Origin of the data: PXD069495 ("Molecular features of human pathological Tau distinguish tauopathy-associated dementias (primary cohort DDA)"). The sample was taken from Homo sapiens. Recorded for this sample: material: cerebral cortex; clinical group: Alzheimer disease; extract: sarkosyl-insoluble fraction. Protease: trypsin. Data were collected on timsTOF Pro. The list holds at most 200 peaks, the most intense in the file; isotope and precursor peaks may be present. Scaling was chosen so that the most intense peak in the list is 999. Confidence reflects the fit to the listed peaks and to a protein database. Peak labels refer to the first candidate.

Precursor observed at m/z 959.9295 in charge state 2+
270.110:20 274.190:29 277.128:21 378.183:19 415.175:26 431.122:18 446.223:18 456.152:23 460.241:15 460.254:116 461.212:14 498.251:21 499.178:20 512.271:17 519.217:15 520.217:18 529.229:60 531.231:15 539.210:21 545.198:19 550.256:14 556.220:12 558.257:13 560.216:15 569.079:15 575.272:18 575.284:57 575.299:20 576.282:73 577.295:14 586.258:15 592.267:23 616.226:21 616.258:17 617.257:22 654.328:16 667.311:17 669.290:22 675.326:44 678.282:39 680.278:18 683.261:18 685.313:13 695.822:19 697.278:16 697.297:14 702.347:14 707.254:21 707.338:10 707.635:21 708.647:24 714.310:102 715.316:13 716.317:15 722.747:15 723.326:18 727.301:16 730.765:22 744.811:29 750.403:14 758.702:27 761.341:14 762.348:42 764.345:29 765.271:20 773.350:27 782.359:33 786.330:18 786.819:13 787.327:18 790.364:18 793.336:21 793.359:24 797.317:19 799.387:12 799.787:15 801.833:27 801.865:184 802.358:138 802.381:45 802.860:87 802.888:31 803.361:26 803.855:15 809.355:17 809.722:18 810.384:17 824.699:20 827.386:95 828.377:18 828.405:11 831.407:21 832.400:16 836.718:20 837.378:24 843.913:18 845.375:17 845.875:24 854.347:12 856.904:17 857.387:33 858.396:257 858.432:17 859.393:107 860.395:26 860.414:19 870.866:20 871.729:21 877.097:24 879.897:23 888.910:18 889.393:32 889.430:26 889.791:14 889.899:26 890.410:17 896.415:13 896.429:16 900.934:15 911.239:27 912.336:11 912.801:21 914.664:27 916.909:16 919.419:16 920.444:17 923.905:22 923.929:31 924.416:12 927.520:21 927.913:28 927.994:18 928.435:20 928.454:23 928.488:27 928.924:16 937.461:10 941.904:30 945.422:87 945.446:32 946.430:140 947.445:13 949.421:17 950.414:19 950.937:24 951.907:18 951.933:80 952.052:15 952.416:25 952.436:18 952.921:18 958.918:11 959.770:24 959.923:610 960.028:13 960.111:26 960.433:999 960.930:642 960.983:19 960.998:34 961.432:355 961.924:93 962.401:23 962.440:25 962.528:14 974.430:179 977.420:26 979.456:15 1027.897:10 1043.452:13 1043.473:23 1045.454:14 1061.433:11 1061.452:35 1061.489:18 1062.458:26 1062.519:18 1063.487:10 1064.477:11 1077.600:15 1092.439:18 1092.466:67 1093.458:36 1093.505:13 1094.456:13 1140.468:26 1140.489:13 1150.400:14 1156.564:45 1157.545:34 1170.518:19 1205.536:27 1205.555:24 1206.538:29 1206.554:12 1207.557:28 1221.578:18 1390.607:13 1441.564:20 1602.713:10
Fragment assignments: y2 +VR 274.190 | y4 +GE 460.254 | y5 +N(deam) 575.284 | y7 +GE 761.341 | y8 +P 858.396 | y9 +S 945.422 | y10 +M(ox) 1092.466 | y11 +L 1205.555 | y12 2+ +Q 667.311 | y13 2+ +G 695.822 | y15 +PD 1602.713 | y15 2+ 801.865 | y16 2+ +S 845.375 | y17 2+ +S 888.910 | b6 529.229 | b7 +G 586.258 | b8 +Q 714.310 | b9 +L 827.386 | b10 +M(ox) 974.430 | b11 +S 1061.452 | y5-NH3 558.257 | y14-NH3 2+ 744.811 | y15-NH3 2+ 793.336 | y17-H2O 2+ 879.897 | b8-NH3 697.278 | b11-H2O 1043.452 | b12-H2O 1140.489 | a10 946.430 | p-H2O 2+ 950.937 | internal-PDG 270.110 | b8 13C 715.316 | y16 2+ 13C 845.875 | y8 13C 859.393 | y8 13C2 860.395 | b11 13C 1062.458 | y11 13C 1206.554
Likeliest peptide: AASSPDGQLM(ox)SPGEN(deam)GEVR (confident)
Mods: oxidation on M10 and deamidation on N15 | Elemental formula: C76H123N23O33S | Monoisotopic mass: 1917.8374 Da | Precursor mass error: +3.7 ppm | Intensity explained: 24% | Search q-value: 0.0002 | Protein: Protein kinase C epsilon type (PRKCE, Q02156) | Precursor neutral mass: 1917.844 Da | Residues the ladder does not order: P5-D6, G13-E14, G16-E17, V18-R19